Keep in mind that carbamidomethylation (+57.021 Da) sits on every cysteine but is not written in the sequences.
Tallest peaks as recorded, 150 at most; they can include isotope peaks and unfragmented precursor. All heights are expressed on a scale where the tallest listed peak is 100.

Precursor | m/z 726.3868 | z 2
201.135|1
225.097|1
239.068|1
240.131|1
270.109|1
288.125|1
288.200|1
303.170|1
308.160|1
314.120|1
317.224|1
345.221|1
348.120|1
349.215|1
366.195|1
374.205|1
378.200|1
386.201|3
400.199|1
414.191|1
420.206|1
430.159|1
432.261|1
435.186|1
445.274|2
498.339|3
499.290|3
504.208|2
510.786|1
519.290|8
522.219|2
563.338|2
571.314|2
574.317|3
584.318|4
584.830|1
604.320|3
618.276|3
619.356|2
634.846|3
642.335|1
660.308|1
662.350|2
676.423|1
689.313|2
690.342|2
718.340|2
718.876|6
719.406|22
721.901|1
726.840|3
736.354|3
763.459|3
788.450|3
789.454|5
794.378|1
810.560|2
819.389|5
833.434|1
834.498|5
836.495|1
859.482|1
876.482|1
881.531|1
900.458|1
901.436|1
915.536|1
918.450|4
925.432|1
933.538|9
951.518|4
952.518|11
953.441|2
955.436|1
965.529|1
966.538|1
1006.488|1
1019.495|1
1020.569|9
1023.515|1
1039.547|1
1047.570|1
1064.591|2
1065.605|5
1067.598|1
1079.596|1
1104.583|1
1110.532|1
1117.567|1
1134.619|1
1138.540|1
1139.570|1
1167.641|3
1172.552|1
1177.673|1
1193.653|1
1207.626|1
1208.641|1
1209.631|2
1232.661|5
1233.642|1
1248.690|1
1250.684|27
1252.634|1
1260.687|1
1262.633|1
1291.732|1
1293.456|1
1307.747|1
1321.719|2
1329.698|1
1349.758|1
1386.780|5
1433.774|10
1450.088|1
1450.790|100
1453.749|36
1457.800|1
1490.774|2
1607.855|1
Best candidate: MLQNMASIK[hydroxyisobutyryl]TTK (speculative, 25%); MLQNMASIKTTK[hydroxyisobutyryl] (speculative, 15%)
Assigned peaks for the leading candidate: {"349.215": "y3", "563.338": "y4", "604.320": "y10^2", "618.276": "b5", "676.423": "y5", "689.313": "b6", "763.459": "y6", "834.498": "y7", "965.529": "y8", "966.538": "y8+i", "1079.596": "y9", "1207.626": "y10"}

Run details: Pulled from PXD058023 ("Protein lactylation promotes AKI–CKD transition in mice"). Sample: Mus musculus. Sample details: material: kidney. The sample was digested using trypsin. Mass spectrometer used: timsTOF Pro. Multiply charged fragments may be listed at their singly charged m/z, since the data were charge-deconvoluted.